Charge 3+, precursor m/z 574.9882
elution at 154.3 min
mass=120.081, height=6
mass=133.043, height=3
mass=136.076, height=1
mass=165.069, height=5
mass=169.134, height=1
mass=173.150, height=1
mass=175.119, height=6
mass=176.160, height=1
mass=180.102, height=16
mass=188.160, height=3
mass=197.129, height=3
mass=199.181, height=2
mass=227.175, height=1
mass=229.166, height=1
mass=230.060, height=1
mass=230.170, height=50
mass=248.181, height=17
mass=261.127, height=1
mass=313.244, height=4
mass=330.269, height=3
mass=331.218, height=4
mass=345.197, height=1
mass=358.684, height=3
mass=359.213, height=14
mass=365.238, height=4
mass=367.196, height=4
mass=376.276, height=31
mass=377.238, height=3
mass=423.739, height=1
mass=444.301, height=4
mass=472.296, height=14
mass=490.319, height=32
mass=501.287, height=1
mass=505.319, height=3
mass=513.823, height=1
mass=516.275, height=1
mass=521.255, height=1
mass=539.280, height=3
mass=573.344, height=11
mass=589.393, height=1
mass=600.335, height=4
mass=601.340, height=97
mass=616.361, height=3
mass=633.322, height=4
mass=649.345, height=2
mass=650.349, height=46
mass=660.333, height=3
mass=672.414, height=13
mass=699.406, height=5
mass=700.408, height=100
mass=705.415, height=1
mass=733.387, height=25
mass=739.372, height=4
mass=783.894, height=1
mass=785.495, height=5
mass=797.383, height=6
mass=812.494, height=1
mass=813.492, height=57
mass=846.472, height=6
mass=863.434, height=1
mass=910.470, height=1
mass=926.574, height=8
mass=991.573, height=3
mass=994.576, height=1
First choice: (+229.16)-ELEVLLM(+15.99)C(+57.02)NK(+229.16) 99%
Mods: a TMT 6/10/11-plex tag on the N-terminus, oxidation on M7, carbamidomethylation on C8 and a TMT 6/10/11-plex tag on K10
Calculated mass: 1721.9462 Da
Share of listed intensity explained: 80%
Source protein: Large ribosomal subunit protein eL32 (RPL32, P62910)
Position in protein: 84-93
Taxon: Homo sapiens
Observed mass: 1721.943 Da
Order not fixed by the main ion series: none
Peak annotations: y1+ (376.276); y2+ (490.319); y3+ (650.349); y4+ (797.383); y5+ (910.470); b1+ (359.213); b2+ (472.296); b3+ (601.340); b4+ (700.408); b5+ (813.492); b6+ (926.574); y3-NH3+ (633.322); y4-CH4SO+ (733.387); y5-CH4SO+ (846.472); a1+ (331.218); a2+ (444.301); a3+ (573.344); a4+ (672.414); a5+ (785.495); internal LL-CO (199.181); internal LL (227.175); internal LM(+15.99) (261.127); C(cam) immonium (133.043); tag ion (230.170)

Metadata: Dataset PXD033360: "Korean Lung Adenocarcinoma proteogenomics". Derived from Homo sapiens. Experimental condition: material: lung tissue; clinical group: never-smoker lung adenocarcinoma without EGFR or ALK alteration; extract: tryptic peptides, high-pH reversed-phase fraction, global proteome; fraction: 5. Digest: trypsin. Peptides were fragmented with HCD and the spectra were recorded on Q Exactive.